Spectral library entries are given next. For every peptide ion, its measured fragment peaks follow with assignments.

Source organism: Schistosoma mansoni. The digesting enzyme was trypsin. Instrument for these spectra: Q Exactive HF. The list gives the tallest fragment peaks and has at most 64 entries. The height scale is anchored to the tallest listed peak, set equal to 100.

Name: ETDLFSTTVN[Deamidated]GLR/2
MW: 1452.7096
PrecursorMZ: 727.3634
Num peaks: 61
102.0550 6 a1+
110.0711 5
112.0407 3
112.6090 7
120.0807 19 Imm-F
128.0541 4
128.1253 5
129.1021 9
130.0856 4
132.0807 10
136.0753 20
140.0705 6
147.0839 5
147.1125 6
175.1188 14 y1+
177.1018 100
195.0759 22
201.1226 11 int(TV)
213.0858 4 b2-H2O+
226.4158 4
227.1017 5
229.1174 8 int(DL)
233.1656 4
237.5544 4
238.2495 5
245.1644 5
250.1187 5
265.7457 4
285.9477 5
289.1861 4
290.1856 83
303.3874 9
310.1030 11
318.1800 8
328.1139 12 b3-H2O+
345.2235 55 y3+
346.1246 23 b3+
375.2023 9
393.0012 7
393.0481 10
393.0873 12
393.1137 10
402.2714 5
413.1997 5
431.3685 5
441.2000 7 b4-H2O+
460.2492 36 y4+
478.2203 6
507.5070 6
596.2579 6
645.9844 6
660.3666 11 y6+
733.3052 9
757.4080 42
761.4181 30 y7+
784.7836 7
848.4462 89 y8+
916.4737 8
995.5128 80 y9+
1135.5647 30
1223.6284 13 y11+
Confidence in the match: secure, 99%

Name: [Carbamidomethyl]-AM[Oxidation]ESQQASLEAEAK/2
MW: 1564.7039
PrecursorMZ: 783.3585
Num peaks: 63
114.8084 4
128.3089 4
129.1021 23 y1-H2O+
130.0860 11 y1-NH3+
138.0545 100
147.1121 20 y1+
163.5646 4
177.7052 4
184.1075 28
202.0525 41
204.1333 7
212.1024 11 b2-CH4SO+
218.1496 26 y2+
219.0792 20
264.9776 5
271.2381 4
275.1708 25
276.1010 27 b2+
277.0849 8
288.2333 5
306.8852 6
321.9826 5
327.1288 6
329.1807 9 y3-H2O+
346.1081 7
347.1918 6 y3+
371.1547 5
399.0023 36
399.0335 6
401.2037 5 y4-NH3+
405.1429 16 b3+
418.2302 27 y4+
438.0665 6
464.1778 6
475.2502 7
481.5741 6
547.2692 7 y5+
573.2982 32
620.2351 7 b5+
666.3101 7
684.2916 9 b6-CH4SO+
747.3893 29 y7+
804.4084 20
818.4252 39 y8+
875.4443 33
879.4534 10
929.4550 11 y9-NH3+
943.4572 9
946.4827 40 y9+
965.6759 11
986.4800 12
1057.5280 15
1074.5378 30 y10+
1098.6078 10
1145.5258 10
1161.5702 27 y11+
1218.5864 11
1290.6160 54 y12+
1306.8359 11
1348.6326 10
1466.2896 10
1595.8818 52
1596.1431 34
Confidence in the match: probable, 85%